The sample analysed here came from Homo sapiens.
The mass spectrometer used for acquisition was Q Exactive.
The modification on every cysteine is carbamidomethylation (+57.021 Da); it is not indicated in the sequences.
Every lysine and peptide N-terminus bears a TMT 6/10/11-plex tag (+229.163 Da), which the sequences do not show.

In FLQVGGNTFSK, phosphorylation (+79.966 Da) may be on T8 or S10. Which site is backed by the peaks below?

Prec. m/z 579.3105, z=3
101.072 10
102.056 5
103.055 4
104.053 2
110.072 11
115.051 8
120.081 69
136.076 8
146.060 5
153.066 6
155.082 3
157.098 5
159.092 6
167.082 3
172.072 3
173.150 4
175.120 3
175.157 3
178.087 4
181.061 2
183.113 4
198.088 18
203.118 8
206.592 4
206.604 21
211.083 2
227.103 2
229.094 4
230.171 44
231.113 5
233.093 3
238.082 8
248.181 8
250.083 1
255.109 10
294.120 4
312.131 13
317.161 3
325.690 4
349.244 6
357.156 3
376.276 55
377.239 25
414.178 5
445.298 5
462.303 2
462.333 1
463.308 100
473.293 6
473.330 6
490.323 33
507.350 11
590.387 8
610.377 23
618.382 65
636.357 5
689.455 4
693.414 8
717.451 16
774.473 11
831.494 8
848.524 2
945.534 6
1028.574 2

Looking at y2 at 463.308 and y3 at 610.377, the match is with T8, not with S10. Site: T8. Peptide: FLQVGGNT(+79.97)FSK.

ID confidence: almost certain
Peak identities:
ion	m/z
y1	376.276
y2	463.308
y3	610.377
b1	377.239
b2	490.323
b3	618.382
b4	717.451
b5	774.473
b6	831.494
b7	945.534
y2-18	445.298
y4-98	693.414
b8-98	1028.574
a1	349.244
a2	462.333
a3	590.387
a4	689.455
int(GG)	115.051
int(VG)	157.098
int(GN)	172.072
int(GGN)	229.094
imm. Q	101.072
imm. F	120.081
whole tag	230.171